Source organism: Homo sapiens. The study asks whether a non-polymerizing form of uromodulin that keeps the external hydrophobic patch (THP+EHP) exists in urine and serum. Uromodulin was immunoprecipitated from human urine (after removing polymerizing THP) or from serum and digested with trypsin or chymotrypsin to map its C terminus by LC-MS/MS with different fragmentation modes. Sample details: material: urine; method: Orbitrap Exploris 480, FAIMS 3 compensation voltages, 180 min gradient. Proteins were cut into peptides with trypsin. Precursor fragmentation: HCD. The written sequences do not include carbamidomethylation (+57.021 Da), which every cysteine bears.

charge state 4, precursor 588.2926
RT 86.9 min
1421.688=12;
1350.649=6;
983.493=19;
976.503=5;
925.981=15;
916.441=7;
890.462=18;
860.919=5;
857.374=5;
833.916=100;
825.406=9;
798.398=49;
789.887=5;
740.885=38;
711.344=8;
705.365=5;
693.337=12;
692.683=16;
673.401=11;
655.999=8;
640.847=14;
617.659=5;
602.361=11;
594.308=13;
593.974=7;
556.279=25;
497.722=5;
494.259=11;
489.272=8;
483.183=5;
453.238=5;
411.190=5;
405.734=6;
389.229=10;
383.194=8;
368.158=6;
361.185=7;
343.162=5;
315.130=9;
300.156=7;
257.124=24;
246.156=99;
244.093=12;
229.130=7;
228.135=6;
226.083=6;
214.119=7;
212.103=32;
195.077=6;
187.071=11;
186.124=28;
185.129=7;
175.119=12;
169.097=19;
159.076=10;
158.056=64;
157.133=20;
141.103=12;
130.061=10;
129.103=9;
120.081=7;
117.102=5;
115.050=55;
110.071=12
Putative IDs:
  [+43.0058]-NVQDAIADAEQRGEHALKDAR [likely]
Precursor neutral mass: 2349.141 Da
Ions assigned: y1 = 175.12, y2 = 246.16, y3 = 361.19, y4 = 489.27, y5 = 602.36, y6 = 673.40, y7++ = 405.73, y11++ = 640.85, y12++ = 705.37, y13++ = 740.89, y13+++ = 494.26, y14++ = 798.40, y15++ = 833.92, y15+++ = 556.28, y16++ = 890.46, y16+++ = 593.97, y17++ = 925.98, y17+++ = 617.66, y18++ = 983.49, y18+++ = 656.00, b1 = 158.06, b2 = 257.12, y14-NH3++ = 789.89, y15-NH3++ = 825.41, b3-NH3 = 368.16, b4-NH3 = 483.18, a1 = 130.06, a2 = 229.13, int(AI-CO) = 157.13, int(DA-CO) = 159.08, int(AI) = 185.13, int(DA) = 187.07, int(VQ) = 228.14, int(QD) = 244.09, int(DAI) = 300.16, int(QDA) = 315.13, int(VQD) = 343.16, imm. H = 110.07, y16+++ M+1 = 594.31